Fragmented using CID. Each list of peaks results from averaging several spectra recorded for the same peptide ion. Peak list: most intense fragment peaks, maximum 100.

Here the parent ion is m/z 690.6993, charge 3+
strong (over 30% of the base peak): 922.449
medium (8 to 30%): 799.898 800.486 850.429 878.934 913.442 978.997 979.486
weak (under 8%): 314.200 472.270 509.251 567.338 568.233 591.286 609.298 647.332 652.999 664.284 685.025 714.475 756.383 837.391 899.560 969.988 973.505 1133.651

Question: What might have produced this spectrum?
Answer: IISGTSMSC(+57.02)PHVSGLAALLR
Probability: 99%

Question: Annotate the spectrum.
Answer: b3 (314.200); b5 (472.270); y11++ (567.338); y12++ (647.332); y19+++ (652.999); precursor-NH3+++ (685.025); y14++ (756.383); b16++ (799.898); y8 (800.486); y16++ (850.429); y17++ (878.934); y9 (899.560); y18-H2O++ (913.442); y18++ (922.449); y19-H2O++ (969.988); y19++ (978.997); y19++ isotope (979.486); y11 (1133.651)